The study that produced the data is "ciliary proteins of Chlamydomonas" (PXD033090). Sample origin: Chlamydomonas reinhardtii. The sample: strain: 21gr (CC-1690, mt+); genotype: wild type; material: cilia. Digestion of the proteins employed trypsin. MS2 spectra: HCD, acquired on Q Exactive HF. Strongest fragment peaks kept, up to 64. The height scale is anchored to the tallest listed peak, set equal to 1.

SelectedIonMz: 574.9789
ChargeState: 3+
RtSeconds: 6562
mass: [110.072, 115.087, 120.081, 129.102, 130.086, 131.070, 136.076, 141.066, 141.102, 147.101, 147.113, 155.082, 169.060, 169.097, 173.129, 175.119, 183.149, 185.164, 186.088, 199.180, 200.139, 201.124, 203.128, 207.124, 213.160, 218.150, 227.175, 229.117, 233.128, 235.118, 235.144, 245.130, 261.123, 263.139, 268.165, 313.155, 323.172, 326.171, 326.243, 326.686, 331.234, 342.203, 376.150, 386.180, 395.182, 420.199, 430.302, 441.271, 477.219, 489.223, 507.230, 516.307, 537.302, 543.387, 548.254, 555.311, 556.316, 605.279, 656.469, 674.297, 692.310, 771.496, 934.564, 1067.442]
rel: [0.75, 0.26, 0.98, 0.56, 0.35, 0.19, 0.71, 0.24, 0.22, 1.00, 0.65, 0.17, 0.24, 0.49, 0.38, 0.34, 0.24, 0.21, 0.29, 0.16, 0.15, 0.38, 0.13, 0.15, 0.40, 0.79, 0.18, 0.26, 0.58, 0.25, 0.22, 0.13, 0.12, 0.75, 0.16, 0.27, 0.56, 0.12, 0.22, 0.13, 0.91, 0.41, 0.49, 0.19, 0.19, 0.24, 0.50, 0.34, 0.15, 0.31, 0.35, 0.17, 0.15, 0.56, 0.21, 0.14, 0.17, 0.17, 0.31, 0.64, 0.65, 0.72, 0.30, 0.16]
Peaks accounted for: 147.113: y1; 218.150: y2; 331.234: y3; 430.302: y4; 543.387: y5; 656.469: y6; 771.496: y7; 934.564: y8; 516.307: y9^2; 186.088: b2; 420.199: b4; 477.219: b5; 548.254: b6; 605.279: b7; 692.310: b8; 395.182: b9^2; 129.102: y1-H2O; 130.086: y1-NH3; 200.139: y2-H2O; 201.124: y2-NH3; 169.060: b2-NH3; 674.297: b8-H2O; 386.180: b9-H2O^2; 185.164: internal LV-CO; 199.180: internal LL-CO; 207.124: internal PH-CO; 213.160: internal LV; 227.175: internal LL; 229.117: internal DL; 233.128: internal PY-CO; 235.118: internal PH; 261.123: internal PY; 326.243: internal LLV; 342.203: internal DLL; 376.150: internal PYD; 441.271: internal DLLV; 507.230: internal PHGAGS; 110.072: imm(H); 136.076: imm(Y)
Top candidate: ANPHGAGSPYDLLVLAK, 99%
Modified residues: none | Precursor error: +2.8 ppm | Explained intensity: 65% | Bond coverage: 14 of 16 | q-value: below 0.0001 | Source protein: AAA+ ATPase domain-containing protein (CHLRE_02g107050v5, A0A2K3E2P7) | Location: 147-163 | Taxon: Chlamydomonas reinhardtii | Observed mass: 1721.915 Da